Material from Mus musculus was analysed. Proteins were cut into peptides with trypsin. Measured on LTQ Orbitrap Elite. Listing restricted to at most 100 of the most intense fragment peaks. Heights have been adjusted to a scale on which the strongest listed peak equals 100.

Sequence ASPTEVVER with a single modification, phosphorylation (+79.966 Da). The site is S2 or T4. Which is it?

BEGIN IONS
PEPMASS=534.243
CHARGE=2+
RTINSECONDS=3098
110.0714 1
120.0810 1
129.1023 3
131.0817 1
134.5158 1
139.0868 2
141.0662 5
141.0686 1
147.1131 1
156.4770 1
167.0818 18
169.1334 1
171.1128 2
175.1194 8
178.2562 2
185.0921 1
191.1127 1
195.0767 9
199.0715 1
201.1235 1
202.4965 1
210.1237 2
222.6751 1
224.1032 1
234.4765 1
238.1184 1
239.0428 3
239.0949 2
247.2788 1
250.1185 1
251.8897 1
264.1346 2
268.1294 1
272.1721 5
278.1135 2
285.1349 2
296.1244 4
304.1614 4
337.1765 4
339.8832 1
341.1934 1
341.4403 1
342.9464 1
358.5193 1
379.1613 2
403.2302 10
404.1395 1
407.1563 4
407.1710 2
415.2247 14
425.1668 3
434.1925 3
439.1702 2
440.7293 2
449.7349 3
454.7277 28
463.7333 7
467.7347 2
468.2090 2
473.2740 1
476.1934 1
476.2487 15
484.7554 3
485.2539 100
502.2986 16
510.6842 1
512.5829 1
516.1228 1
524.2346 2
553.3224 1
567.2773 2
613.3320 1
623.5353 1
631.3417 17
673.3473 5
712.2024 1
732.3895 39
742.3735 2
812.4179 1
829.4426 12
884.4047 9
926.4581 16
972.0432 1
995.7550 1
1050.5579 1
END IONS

A fit to y7^2 at 415.2247, y6 at 732.3895 and y7 at 829.4426 is obtained with S2 and not with T4. Result: site S2, AS[+79.9663]PTEVVER.

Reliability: 99%
Annotation:
* 141.0662 = b2-H3PO4
* 175.1194 = y1
* 238.1184 = b3-H3PO4
* 239.0428 = b2
* 304.1614 = y2
* 403.2302 = y3
* 415.2247 = y7^2
* 449.7349 = y8-H3PO4^2
* 468.2090 = b5-H3PO4
* 485.2539 = parent-H3PO4^2
* 502.2986 = y4
* 567.2773 = b6-H3PO4
* 613.3320 = y5-H2O
* 631.3417 = y5
* 732.3895 = y6
* 812.4179 = y7-NH3
* 829.4426 = y7